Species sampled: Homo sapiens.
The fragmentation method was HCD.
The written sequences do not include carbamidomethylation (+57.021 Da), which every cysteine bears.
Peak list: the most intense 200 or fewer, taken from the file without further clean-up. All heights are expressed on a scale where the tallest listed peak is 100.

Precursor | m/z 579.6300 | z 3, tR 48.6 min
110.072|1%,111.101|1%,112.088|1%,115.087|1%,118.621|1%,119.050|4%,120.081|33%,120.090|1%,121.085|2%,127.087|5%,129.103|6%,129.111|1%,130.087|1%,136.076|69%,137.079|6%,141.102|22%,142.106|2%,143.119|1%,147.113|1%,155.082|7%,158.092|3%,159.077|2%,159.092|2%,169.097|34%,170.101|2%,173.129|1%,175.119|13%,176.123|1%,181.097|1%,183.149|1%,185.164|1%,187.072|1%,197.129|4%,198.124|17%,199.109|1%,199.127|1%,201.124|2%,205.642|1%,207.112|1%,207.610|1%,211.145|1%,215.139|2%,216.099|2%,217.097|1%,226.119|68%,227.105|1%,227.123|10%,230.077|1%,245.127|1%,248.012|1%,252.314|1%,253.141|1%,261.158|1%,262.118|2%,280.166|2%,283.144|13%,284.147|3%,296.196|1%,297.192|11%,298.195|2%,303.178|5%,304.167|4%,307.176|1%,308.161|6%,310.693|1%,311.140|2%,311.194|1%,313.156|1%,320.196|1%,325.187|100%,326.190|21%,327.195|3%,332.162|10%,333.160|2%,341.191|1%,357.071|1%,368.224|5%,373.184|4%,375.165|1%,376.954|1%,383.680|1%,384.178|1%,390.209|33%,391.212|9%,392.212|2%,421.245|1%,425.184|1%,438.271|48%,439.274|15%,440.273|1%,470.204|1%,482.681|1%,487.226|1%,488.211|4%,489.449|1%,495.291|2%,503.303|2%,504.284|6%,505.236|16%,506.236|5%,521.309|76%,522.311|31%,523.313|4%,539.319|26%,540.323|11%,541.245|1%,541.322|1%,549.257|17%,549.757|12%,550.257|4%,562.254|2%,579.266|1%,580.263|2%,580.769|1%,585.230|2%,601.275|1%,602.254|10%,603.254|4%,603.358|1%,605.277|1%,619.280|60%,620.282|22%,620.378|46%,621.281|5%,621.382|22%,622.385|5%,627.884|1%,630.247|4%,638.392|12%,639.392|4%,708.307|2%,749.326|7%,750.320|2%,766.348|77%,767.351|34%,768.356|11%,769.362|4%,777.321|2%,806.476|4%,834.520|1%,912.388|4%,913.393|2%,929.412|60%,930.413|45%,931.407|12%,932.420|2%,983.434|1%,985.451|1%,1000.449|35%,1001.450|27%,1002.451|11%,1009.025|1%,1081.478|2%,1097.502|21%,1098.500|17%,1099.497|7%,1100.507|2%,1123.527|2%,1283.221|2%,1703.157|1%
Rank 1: [+42.0106]-NAVITVPAYFNDSQR (0.90)
Chemical formula: C77H117N21O25
Error: +8.8 ppm
Explained intensity: 54%
Bond coverage: 9 of 14
Precursor neutral mass: 1735.868 Da
Matched peaks:
m/z 175.119: y(1)
m/z 303.178: y(2)
m/z 390.209: y(3)
m/z 505.236: y(4)
m/z 619.280: y(5)
m/z 766.348: y(6)
m/z 383.680: y(6)++
m/z 929.412: y(7)
m/z 1000.449: y(8)
m/z 1097.502: y(9)
m/z 549.257: y(9)++
m/z 158.092: y(1)-NH3
m/z 373.184: y(3)-NH3
m/z 487.226: y(4)-H2O
m/z 488.211: y(4)-NH3
m/z 601.275: y(5)-H2O
m/z 602.254: y(5)-NH3
m/z 749.326: y(6)-NH3
m/z 375.165: y(6)-NH3++
m/z 912.388: y(7)-NH3
m/z 141.102: int PA-CO
m/z 169.097: int PA
m/z 173.129: int TV-CO
m/z 197.129: int VP
m/z 201.124: int TV
m/z 215.139: int IT
m/z 216.099: int SQ
m/z 230.077: int ND
m/z 262.118: int FN
m/z 283.144: int YF-CO
m/z 311.140: int YF
m/z 332.162: int PAY
m/z 425.184: int YFN
m/z 112.088: immonium R-NH3
m/z 120.081: immonium F
m/z 136.076: immonium Y
m/z 121.085: immonium F isotope
m/z 137.079: immonium Y isotope
m/z 142.106: int PA-CO isotope
m/z 170.101: int PA isotope
m/z 176.123: y(1) isotope
m/z 284.147: int YF-CO isotope
m/z 384.178: y(6)++ isotope
m/z 391.212: y(3) isotope
m/z 392.212: y(3) 2nd isotope
m/z 506.236: y(4) isotope
m/z 549.757: y(9)++ isotope
m/z 550.257: y(9)++ 2nd isotope
m/z 603.254: y(5)-NH3 isotope
m/z 620.282: y(5) isotope
m/z 621.281: y(5) 2nd isotope
m/z 767.351: y(6) isotope
m/z 768.356: y(6) 2nd isotope
m/z 769.362: y(6) 3rd isotope
m/z 913.393: y(7)-NH3 isotope
m/z 930.413: y(7) isotope
m/z 1001.450: y(8) isotope
m/z 1002.451: y(8) 2nd isotope
m/z 1098.500: y(9) isotope
m/z 1099.497: y(9) 2nd isotope
m/z 1100.507: y(9) 3rd isotope